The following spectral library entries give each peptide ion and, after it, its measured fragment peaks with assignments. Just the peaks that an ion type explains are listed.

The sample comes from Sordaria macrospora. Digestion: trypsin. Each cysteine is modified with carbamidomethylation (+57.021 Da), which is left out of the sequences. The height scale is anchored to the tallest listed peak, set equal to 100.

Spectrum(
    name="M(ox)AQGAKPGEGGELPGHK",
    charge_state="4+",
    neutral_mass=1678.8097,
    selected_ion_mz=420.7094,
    mz=[129.102,130.087,147.113,187.072,191.085,195.088,219.080,219.627,266.161,283.141,284.125,284.173,292.140,323.182,341.148,341.193,347.138,398.165,411.202,438.246,475.202,527.208,539.272,551.333,936.459,1077.540],
    intensity=[26,2,6,5,22,10,13,14,9,5,7,16,19,3,4,16,12,2,3,100,3,17,5,5,3,3],
    ion=["y(1)-H2O","y(1)-NH3","y(1)","GE internal","a(2)","GH internal","b(2)","y(4)^2","y(2)-H2O","b(3)-CH4SO","PGE internal","y(2)","PGH internal","y(3)-H2O","PGEG internal","y(3)","b(3)","PGEGG internal","b(5)-CH4SO","y(4)","b(5)","PGEGGE internal","y(11)^2","y(5)","b(11)-CH4SO","y(11)"]
)
Match confidence: very strong, 99%